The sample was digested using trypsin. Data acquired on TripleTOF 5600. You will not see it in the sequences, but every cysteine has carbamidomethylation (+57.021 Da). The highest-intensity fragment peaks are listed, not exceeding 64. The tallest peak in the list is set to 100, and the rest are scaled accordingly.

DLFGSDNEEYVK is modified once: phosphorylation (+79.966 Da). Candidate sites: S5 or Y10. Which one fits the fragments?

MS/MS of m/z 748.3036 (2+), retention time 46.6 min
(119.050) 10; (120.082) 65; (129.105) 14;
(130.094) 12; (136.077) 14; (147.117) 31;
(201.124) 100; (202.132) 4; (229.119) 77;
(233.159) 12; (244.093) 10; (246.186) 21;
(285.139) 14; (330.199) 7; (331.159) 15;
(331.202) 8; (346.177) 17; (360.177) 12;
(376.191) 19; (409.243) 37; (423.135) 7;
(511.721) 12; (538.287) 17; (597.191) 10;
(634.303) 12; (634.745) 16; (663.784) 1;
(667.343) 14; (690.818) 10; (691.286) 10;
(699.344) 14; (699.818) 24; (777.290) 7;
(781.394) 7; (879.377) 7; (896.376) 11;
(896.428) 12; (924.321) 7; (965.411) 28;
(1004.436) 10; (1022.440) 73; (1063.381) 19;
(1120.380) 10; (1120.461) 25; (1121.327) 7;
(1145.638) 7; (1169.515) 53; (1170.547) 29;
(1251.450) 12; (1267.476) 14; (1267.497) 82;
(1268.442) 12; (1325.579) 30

The location is S5: DLFGS[Phospho]DNEEYVK. The ions y3 at 409.243, y4 at 538.287 and y5 at 667.343 fit S5 and not Y10.

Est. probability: 0.99
What each peak is: 201.12 a2; 1267.50 y10; 229.12 b2; 1022.44 y9-H3PO4; 120.08 imm. F; 1169.52 y10-H3PO4; 409.24 y3; 965.41 y8-H3PO4; 246.19 y2; 376.19 b3; 1063.38 y8; 538.29 y4; 136.08 imm. Y; 667.34 y5; 511.72 y9-H3PO4 2+; 244.09 internal NE; 879.38 y7-NH3